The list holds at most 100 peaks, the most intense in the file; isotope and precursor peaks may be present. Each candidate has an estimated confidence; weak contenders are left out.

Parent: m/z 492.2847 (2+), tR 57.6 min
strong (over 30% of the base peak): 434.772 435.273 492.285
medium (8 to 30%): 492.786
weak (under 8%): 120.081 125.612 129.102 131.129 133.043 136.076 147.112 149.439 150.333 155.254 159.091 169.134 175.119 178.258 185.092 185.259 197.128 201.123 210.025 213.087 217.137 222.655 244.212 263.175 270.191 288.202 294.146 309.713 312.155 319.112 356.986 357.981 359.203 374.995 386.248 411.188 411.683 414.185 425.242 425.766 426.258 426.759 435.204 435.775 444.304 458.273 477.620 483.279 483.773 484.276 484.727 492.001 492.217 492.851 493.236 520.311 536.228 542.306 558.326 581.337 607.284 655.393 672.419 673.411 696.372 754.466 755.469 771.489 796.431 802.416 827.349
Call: DPVLDRIR (prob. 99%)
PTMs: none
Precursor error: -1.1 ppm
Explained intensity: 80%
Bonds covered: 7 of 7
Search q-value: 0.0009
Source protein: Tubulin alpha-4A chain (Tuba4a, P68368)
Position in protein: 116-123
Measured neutral mass: 982.555 Da
What each peak is:
* 434.772 = y7 2+
* 492.285 = p 2+
* 435.273 = y7 2+ 13C
* 492.786 = p 2+ 13C
* 655.393 = y5-NH3
* 175.119 = y1
* 426.258 = y7-NH3 2+
* 444.304 = y3
* 483.773 = p-NH3 2+
* 169.134 = int PV-CO
* 754.466 = y6-NH3
* 213.087 = b2
* 425.242 = b4
* 312.155 = b3
* 197.128 = int PV
* 185.092 = a2
* 386.248 = y6 2+
* 672.419 = y5
* 755.469 = y6-NH3 13C
* 542.306 = y4-NH3
* 435.775 = y7 2+ 13C2
* 771.489 = y6
* 425.766 = y7-H2O 2+
* 288.202 = y2
* 483.279 = p-H2O 2+
* 696.372 = b6
* 581.337 = int PVLDR
* 270.191 = y2-H2O
* 294.146 = b3-H2O
* 484.276 = p-NH3 2+ 13C
* 426.759 = y7-NH3 2+ 13C

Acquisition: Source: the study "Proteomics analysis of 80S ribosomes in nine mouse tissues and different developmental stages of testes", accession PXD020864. The analysed material came from Mus musculus. Recorded for this sample: material: brain; time: adult; extract: 80S ribosome (monosome) proteins. Cleavage enzyme: trypsin. MS/MS on Orbitrap Fusion Lumos, fragmentation by HCD.